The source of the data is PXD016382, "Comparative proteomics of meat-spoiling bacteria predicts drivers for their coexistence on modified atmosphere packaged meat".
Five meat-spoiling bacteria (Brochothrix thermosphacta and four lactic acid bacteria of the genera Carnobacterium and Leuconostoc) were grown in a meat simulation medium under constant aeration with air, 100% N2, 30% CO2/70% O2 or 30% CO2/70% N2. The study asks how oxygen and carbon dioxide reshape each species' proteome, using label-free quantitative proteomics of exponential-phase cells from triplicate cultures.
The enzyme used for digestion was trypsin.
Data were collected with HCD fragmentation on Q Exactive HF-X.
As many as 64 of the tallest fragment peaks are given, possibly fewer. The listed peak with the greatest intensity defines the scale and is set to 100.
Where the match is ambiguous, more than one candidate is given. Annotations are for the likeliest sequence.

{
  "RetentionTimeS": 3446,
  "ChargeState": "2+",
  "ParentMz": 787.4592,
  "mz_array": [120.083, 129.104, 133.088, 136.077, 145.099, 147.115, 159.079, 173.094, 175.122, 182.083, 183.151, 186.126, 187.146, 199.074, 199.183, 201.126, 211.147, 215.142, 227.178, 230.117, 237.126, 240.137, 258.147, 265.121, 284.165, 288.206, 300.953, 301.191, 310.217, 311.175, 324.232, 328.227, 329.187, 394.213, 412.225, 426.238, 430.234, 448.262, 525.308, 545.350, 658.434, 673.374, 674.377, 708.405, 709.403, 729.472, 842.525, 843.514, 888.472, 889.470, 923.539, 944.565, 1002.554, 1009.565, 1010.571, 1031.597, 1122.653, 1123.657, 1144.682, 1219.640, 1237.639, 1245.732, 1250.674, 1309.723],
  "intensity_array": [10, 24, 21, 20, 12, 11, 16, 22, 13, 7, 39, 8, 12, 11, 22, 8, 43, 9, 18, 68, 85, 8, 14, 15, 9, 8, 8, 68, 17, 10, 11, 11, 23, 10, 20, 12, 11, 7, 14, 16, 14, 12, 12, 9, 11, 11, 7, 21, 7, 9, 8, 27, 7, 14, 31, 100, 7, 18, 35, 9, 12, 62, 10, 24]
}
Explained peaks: 175.122 (y1), 288.206 (y2), 545.350 (y5), 658.434 (y6), 729.472 (y7), 843.514 (y8), 944.565 (y9), 1031.597 (y10), 1144.682 (y11), 1245.732 (y12), 173.094 (b2), 230.117 (b3), 329.187 (b4), 430.234 (b5), 311.175 (b4-H2O), 412.225 (b5-H2O), 525.308 (b6-H2O), 145.099 (a2), 301.191 (a4), 240.137 (internal-GVT-H2O), 258.147 (internal-GVT)
Leading candidate: TAGVTISTNALSAVLR
ID confidence: very strong
Also possible: -
Modified residues: none
Calculated monoisotopic mass: 1572.8835 Da
Share of listed intensity explained: 46%
Bonds covered: 12 of 15
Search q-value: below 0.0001
Stretches of unproven order: T1-A2, S12-V14